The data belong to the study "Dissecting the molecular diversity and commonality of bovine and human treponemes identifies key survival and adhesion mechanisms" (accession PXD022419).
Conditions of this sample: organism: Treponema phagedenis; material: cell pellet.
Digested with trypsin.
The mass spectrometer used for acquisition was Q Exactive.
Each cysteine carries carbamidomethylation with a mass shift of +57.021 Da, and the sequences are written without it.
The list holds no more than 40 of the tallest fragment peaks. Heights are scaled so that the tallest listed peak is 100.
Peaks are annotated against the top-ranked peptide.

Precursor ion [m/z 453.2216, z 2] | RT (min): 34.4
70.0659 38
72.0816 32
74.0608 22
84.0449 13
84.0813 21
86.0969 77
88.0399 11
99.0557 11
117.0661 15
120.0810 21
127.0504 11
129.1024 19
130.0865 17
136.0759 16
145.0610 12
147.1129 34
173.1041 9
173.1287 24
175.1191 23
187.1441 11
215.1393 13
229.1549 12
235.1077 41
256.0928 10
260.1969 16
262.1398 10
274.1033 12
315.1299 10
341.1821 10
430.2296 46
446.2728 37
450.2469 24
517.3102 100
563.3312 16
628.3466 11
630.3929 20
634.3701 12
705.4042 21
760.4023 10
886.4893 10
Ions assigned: 430.2296 y4, 235.1077 a2, 70.0659 Imm-P, 147.1129 y1, 72.0816 Imm-V, 120.0810 Imm-F, 84.0813 Imm-K-17, 129.1024 y1-18, 130.0865 y1-17, 88.0399 a1, 262.1398 y2
Likeliest peptide: DFNVPADK (probable, 90%)
Modified residues: none | Calculated monoisotopic mass: 904.4290 Da | Error: -0.4 ppm | Intensity explained: 33% | Backbone bonds with an ion: 3 of 7 | Neutral mass: 904.429 Da | Order taken from the database: D1-V4, P5-A6
Further peaks fit a co-eluting peptide: GDTLASAIR [z=2] - 175.1191 y1, 274.1033 b3, 446.2728 y4, 517.3102 y5, 630.3929 y6